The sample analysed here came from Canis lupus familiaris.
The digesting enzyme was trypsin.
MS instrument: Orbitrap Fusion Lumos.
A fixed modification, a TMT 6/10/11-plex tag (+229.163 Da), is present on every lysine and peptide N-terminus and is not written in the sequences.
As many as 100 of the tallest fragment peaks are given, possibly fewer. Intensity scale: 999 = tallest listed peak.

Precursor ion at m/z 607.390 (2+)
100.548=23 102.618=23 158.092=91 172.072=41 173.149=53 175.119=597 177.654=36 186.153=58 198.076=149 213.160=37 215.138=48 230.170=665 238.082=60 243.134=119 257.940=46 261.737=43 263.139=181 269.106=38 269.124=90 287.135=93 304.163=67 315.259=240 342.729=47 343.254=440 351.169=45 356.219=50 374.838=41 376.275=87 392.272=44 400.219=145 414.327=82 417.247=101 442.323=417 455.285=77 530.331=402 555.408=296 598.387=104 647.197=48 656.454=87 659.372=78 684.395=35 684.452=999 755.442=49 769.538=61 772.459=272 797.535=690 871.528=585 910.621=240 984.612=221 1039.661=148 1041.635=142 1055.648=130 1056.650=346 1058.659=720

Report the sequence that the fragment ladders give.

The uncharged mass of the precursor at m/z 607.390 (2+) is 1212.765 Da.

Series: y; read from: C-terminus; start: water plus a proton (19.018):
y1 175.119: +156.101 = R
y2 304.163: +129.044 = E
y3 417.247: +113.084 = L/I
y4 530.331: +113.084 = L/I
y5 659.372: +129.041 = E
y6 772.459: +113.087 = L/I
y7 871.528: +99.069 = V
Taking the last y ion from MH+ leaves 342.24 = L/I with the terminal +229.16

b series read N-terminus first; origin at a proton (1.007):
b1 343.254: +342.247 = L/I with the terminal +229.16
b2 442.323: +99.069 = V
b3 555.408: +113.085 = L/I
b4 684.452: +129.044 = E
b5 797.535: +113.083 = L/I
b6 910.621: +113.086 = L/I
b7 1039.661: +129.040 = E
Mass difference, last b ion to MH+ minus H2O: 156.10 = R

The spectrum matches LVIELLER, whose calculated mass is 1212.764 Da. The ladders do not distinguish L from I.

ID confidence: confident, 99%
Assignments: 158.092 y1-17, 175.119 y1, 213.160 VI internal, 215.138 IE-28 internal, 230.170 whole tag, 243.134 IE internal, 287.135 y2-17, 304.163 y2, 315.259 a1, 343.254 b1, 356.219 IEL internal, 400.219 y3-17, 414.327 a2, 417.247 y3, 442.323 b2, 455.285 VIEL internal, 530.331 y4, 555.408 b3, 598.387 p-18^2, 656.454 a4, 659.372 y5, 684.452 b4, 769.538 a5, 772.459 y6, 797.535 b5, 871.528 y7, 910.621 b6, 1039.661 b7